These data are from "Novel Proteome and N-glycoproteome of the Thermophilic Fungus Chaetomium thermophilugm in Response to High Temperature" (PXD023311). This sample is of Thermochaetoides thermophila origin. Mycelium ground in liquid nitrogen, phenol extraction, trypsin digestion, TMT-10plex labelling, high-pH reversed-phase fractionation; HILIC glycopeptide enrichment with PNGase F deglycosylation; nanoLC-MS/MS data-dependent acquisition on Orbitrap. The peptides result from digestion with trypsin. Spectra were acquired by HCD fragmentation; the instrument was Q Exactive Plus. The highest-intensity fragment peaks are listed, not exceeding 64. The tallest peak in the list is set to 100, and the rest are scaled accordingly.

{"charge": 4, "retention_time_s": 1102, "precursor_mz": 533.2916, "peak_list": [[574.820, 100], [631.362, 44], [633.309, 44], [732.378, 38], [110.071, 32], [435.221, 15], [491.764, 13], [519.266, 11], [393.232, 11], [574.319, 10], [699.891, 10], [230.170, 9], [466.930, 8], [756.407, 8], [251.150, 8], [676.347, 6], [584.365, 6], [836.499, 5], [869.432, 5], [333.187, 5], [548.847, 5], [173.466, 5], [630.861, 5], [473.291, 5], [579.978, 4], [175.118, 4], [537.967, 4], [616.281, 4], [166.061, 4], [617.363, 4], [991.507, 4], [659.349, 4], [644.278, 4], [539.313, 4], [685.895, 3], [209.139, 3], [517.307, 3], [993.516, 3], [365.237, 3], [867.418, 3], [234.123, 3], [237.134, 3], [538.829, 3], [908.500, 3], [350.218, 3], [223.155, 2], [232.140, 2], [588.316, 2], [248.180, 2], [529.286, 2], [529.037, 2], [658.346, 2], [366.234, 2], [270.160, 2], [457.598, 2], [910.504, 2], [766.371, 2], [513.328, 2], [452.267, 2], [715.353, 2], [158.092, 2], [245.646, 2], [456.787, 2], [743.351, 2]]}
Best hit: [TMT6plex]-YPADK[TMT6plex]DIHVNWTGR
Conf.: 0.99
PTMs: a TMT 6/10/11-plex tag on the N-terminus and a TMT 6/10/11-plex tag on K5
Calculated monoisotopic mass: 2129.1424 Da
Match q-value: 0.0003
Taxon: Chaetomium thermophilum
Measured neutral mass: 2129.137 Da
Annotation:
imm(H)	110.071
y1-17	158.092
y1	175.118
internal HV-28	209.139
internal IH-28	223.155
cleaved tag	230.170
y2	232.140
internal HV	237.134
internal IH	251.150
y3	333.187
internal IHV	350.218
a1	365.237
b1	393.232
y7^2	435.221
b8^3	466.930
internal DK[TMT6plex]	473.291
y8^2	491.764
b5^2	517.307
y4	519.266
p-17^4	529.037
p-17^4 M+1	529.286
b10^3	537.967
b6^2	574.820
y13^3	579.978
internal DK[TMT6plex]D	588.316
y5-17	616.281
b7^2	631.362
y5	633.309
b4	676.347
b8^2	699.891
y6-17	715.353
y6	732.378
internal PADK[TMT6plex]D	756.407
y7	869.432